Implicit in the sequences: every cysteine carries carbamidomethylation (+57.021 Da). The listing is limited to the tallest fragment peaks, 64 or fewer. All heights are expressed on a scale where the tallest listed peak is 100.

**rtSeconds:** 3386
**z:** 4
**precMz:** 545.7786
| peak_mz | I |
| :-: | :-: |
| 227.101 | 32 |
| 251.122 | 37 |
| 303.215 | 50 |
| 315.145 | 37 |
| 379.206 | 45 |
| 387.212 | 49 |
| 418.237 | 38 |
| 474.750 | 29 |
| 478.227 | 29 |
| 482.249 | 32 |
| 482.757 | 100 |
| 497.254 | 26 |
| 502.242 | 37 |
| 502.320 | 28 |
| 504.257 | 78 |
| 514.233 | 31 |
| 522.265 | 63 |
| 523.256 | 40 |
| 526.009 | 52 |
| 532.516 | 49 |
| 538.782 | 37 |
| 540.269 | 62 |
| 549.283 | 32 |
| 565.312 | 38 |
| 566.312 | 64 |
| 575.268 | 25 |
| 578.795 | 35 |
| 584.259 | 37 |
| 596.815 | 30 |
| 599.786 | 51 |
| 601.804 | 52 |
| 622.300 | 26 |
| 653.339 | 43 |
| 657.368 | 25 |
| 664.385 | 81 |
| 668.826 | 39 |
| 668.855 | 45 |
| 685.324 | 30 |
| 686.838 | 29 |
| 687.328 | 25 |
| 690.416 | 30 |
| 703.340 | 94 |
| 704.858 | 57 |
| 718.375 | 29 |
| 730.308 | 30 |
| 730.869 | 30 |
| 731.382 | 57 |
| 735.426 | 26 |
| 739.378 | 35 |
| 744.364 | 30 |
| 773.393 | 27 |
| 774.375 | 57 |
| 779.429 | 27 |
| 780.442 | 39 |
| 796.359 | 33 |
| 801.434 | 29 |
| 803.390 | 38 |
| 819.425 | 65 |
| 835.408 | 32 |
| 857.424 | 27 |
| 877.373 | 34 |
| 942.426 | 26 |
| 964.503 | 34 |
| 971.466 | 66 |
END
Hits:
#1 HLTSTYATNVQWNVFDKR (almost certain, 99%)
Formula: C98H146N28O29
Calculated mass: 2179.0811 Da
Error: +1.9 ppm
Share of listed intensity explained: 34%
Cleavages seen: 9 of 17
Source protein: TonB-dependent Receptor Plug Domain (SAMN05444388_10978, A0A1M5S0F2)
Protein positions: 546-563
Stretches of unproven order: H1-T5, N9-Q11, W12-N13, K17-R18
Peak identities: {"303.215": "y2", "418.237": "y3", "482.757": "y7^2+", "522.265": "b5-H2O", "540.269": "b5", "565.312": "y4", "599.786": "b11-H2O^2+", "653.339": "y10^2+", "664.385": "y5", "685.324": "b6-H2O", "703.340": "b6", "730.869": "y12-NH3^2+", "739.378": "y12^2+", "774.375": "b7", "857.424": "b8-H2O", "964.503": "y7", "971.466": "b9-H2O"}

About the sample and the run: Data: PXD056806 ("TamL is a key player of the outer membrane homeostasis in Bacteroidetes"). Organism: Flavobacterium johnsoniae. The sample: medium: CYE medium. The digest was prepared with trypsin. Data acquired on timsTOF Pro.